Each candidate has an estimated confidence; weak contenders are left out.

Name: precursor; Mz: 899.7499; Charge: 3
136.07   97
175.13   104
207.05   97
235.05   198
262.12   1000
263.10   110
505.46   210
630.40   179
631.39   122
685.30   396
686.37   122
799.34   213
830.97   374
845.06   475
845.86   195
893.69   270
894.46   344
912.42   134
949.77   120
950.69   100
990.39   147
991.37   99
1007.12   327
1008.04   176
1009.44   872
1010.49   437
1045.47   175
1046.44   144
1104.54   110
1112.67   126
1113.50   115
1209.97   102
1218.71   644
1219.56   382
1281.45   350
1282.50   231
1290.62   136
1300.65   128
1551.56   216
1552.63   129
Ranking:
1) ANMGVSREDVTFEDHPLNPNPDSR | fairly high, 90%
Modifications: none | Cleavages seen: 8 of 23 | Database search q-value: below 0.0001 | Protein match: TBC1 domain family member 13 (TBC1D13, Q9NVG8) | Protein positions: 86-109 | Neutral mass: 2696.228 Da
Assignments:
- 262.12: y2
- 1009.44: y9
- 1218.71: b22^2
- 845.06: b15^2
- 1010.49: y9+i
- 685.30: y6
- 1007.12: b18^2
- 1551.56: b14
- 799.34: y7
- 505.46: y9^2
- 912.42: y8
- 1552.63: b14+i
- 1112.67: b20^2
- 686.37: y6+i
- 949.77: b17^2
- 175.13: y1
- 1209.97: b22-NH3^2 or b22-H2O^2

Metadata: Source species: Homo sapiens. Recorded for this sample: strain: HEK; material: cell lysate; extract: GFP-Trap immunoprecipitation, on-bead trypsin/LysC digest; time: 2 days after transfection. The protein sample was treated with trypsin for digestion. For these measurements the instrument was Orbitrap Fusion and fragmentation was done by HCD. Fragment tolerance: 0.5 m/z.